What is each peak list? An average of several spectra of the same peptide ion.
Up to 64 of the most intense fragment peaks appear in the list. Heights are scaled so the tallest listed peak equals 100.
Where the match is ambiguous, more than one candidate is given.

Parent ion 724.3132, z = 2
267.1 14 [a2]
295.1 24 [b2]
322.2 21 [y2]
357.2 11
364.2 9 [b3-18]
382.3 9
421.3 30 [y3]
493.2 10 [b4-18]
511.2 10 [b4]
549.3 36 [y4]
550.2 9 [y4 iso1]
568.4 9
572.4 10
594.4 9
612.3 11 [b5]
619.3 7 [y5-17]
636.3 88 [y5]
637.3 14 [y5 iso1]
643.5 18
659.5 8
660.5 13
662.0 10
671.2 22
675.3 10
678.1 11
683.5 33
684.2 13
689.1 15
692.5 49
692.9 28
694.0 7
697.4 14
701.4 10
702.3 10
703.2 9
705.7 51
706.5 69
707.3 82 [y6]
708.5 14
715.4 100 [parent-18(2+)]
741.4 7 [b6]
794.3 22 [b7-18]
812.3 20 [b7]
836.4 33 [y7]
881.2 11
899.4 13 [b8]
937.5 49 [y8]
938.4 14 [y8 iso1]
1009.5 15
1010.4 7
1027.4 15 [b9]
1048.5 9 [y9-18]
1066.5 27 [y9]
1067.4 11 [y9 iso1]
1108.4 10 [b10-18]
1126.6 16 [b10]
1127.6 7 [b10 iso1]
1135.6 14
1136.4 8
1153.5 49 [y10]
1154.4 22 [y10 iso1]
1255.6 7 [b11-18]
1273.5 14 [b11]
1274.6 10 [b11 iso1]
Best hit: M[+15.9949]FSETEASQVM[+15.9949]R
Conf.: 99%
Formula: C58H94N16O23S2
Monoisotopic mass: 1446.6119 Da
Bonds covered: 10 of 11
Organism: Schizosaccharomyces pombe
Order taken from the database: M1-F2

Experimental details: Source organism: Schizosaccharomyces pombe. The peptide ions were fragmented by CID. Fragment masses are of low resolution, good to about 0.5 m/z.